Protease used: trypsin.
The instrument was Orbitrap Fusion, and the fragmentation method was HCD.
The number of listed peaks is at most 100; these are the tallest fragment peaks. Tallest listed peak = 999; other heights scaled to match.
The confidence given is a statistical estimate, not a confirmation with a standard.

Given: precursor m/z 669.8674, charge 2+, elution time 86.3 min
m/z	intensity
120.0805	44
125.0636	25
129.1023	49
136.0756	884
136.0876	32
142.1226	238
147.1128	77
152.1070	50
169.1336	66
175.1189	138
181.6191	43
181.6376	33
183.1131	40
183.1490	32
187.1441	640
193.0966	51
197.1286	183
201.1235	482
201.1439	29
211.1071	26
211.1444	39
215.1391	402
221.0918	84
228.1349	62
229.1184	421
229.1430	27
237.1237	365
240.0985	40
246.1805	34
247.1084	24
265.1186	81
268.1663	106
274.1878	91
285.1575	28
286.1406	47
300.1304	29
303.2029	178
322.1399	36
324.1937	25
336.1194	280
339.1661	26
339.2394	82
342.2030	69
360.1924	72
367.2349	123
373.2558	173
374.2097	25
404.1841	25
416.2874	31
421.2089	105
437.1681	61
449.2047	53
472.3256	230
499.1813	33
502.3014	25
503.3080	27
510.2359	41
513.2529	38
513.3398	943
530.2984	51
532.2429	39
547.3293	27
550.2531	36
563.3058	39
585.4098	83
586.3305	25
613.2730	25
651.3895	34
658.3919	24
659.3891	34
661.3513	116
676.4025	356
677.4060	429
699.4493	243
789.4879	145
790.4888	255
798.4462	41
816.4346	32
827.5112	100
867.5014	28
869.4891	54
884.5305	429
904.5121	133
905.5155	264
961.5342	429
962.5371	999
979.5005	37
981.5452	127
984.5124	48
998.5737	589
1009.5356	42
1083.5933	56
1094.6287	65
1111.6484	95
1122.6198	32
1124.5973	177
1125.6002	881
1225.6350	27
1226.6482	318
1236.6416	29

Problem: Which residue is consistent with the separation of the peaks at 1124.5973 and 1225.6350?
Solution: The step is 101.0377; threonine (T) has residue mass 101.0477 and matches it.

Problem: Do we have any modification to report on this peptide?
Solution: None to report.

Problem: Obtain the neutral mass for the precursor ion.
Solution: With 1.00728 as the proton mass, (m/z − 1.00728) × 2 = 1337.720 Da.

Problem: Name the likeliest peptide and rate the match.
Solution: ITYGDIYPLGVK - very strong, 99%

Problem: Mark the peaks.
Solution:
147.1128,y(1)
246.1805,y(2)
303.2029,y(3)
416.2874,y(4)
513.3398,y(5)
676.4025,y(6)
789.4879,y(7)
904.5121,y(8)
961.5342,y(9)
1124.5973,y(10)
1225.6350,y(11)
215.1391,b(2)
550.2531,b(5)
129.1023,y(1)-H2O
197.1286,b(2)-H2O
360.1924,b(3)-H2O
532.2429,b(5)-H2O
187.1441,a(2)
661.3513,prec-NH3 2+
268.1663,int. PLG
286.1406,int. GDI
322.1399,int. TYG
336.1194,int. YGD
367.2349,int. PLGV
374.2097,int. IYP
437.1681,int. TYGD
449.2047,int. YGDI
136.0756,imm. Y
Another precursor seems to contribute: DLLNGQNIVVVR/2 at m/z 670.39, with y(1) 175.1189, b(2) 229.1184, y(2) 274.1878, b(3) 342.2030, y(3) 373.2558, y(4) 472.3256, y(5) 585.4098, y(6) 699.4493, y(7) 827.5112, y(8) 884.5305, y(9) 998.5737